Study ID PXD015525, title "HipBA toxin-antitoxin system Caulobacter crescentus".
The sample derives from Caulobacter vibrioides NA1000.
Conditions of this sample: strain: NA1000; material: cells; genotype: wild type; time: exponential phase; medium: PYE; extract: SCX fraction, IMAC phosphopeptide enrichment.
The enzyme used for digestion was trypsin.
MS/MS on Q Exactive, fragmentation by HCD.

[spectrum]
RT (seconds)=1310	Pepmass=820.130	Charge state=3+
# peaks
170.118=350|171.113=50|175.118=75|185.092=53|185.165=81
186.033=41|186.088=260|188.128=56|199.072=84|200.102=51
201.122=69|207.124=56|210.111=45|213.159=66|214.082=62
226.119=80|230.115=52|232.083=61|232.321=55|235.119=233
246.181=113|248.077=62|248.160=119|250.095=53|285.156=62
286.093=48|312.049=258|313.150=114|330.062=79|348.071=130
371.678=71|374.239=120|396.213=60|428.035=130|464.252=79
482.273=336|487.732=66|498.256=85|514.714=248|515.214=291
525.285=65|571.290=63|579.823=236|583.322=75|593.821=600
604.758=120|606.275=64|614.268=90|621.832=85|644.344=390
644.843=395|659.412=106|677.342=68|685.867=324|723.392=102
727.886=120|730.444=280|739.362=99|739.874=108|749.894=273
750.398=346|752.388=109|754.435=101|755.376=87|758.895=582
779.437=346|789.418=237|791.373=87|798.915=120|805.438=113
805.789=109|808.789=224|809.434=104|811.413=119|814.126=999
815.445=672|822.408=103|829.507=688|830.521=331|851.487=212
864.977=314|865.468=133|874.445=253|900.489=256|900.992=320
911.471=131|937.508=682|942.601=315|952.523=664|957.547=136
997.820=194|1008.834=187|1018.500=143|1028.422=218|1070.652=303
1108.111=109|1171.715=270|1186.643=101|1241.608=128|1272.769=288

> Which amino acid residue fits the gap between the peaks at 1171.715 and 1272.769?
Spacing 101.054 -> threonine (T), residue mass 101.048.

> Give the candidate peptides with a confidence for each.
VIGERPAGATPHTTQIVALTAGAVK
Certainty: very strong, 99%
Other possibilities: none found

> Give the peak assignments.
246.181 -> y2, 374.239 -> y4, 659.412 -> y7, 730.444 -> y8, 829.507 -> y9, 942.601 -> y10, 1070.652 -> y11, 1171.715 -> y12, 1272.769 -> y13, 213.159 -> b2, 851.487 -> b9, 952.523 -> b10, 525.285 -> b11 2+, 1186.643 -> b12, 593.821 -> b12 2+, 644.344 -> b13 2+, 758.895 -> b15 2+, 815.445 -> b16 2+, 864.977 -> b17 2+, 900.489 -> b18 2+, 685.867 -> b14-H2O 2+, 749.894 -> b15-H2O 2+, 750.398 -> b15-NH3 2+, 185.165 -> a2, 814.126 -> parent-H2O 3+, 171.113 -> int. IG, 200.102 -> int. AGA, 207.124 -> int. PH-CO, 226.119 -> int. PAG, 230.115 -> int. TQ, 235.119 -> int. PH, 644.843 -> b13 2+ 13C, 900.992 -> b18 2+ 13C

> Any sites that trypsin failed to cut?
Count: 0.

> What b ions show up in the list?
b2, b9, b10, b11, b12, b13, b15, b16, b17 and b18.

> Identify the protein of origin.
Aminoacyl-histidine dipeptidase (CCNA_03127, A0A0H3CE08), residues 339 to 363.